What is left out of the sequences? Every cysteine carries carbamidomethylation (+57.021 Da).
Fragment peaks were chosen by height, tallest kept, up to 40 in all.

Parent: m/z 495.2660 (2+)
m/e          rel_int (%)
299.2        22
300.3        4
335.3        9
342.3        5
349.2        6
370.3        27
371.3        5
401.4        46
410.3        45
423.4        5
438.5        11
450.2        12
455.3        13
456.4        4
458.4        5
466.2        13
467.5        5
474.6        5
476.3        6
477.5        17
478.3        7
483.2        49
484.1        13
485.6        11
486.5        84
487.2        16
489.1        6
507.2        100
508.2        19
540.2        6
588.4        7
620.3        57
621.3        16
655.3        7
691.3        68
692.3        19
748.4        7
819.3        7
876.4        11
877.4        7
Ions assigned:
- 335.3: y(3)
- 450.2: y(4)
- 507.2: y(5)
- 620.3: y(6)
- 691.3: y(7)
- 819.3: y(8)
- 410.3: y(8)²⁺
- 876.4: y(9)
- 299.2: b(3)
- 370.3: b(4)
- 483.2: b(5)
- 540.2: b(6)
- 655.3: b(7)
- 401.4: y(8)-H2O²⁺
- 466.2: b(5)-NH3
- 342.3: a(4)
- 486.5: parent-H2O²⁺
- 487.2: parent-NH3²⁺
- 371.3: b(4) isotope
- 484.1: b(5) isotope
- 508.2: y(5) isotope
- 621.3: y(6) isotope
- 692.3: y(7) isotope
- 877.4: y(9) isotope
Candidate: LGQAIGDTSK (confidence 99%)
Mods: none | Calculated mass: 988.5189 Da | Precursor mass error: -1.5 ppm | Share of listed intensity explained: 85% | Bonds covered: 7 of 9 | Observed mass: 988.517 Da

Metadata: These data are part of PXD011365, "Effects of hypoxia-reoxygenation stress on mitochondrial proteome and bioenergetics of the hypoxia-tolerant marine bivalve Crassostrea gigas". This one is from Magallana gigas. Experimental condition: material: gill mitochondria; extract: phosphoprotein-enriched mitochondrial proteins. The proteins had been digested by trypsin. Fragment masses are of low resolution, good to about 0.5 m/z.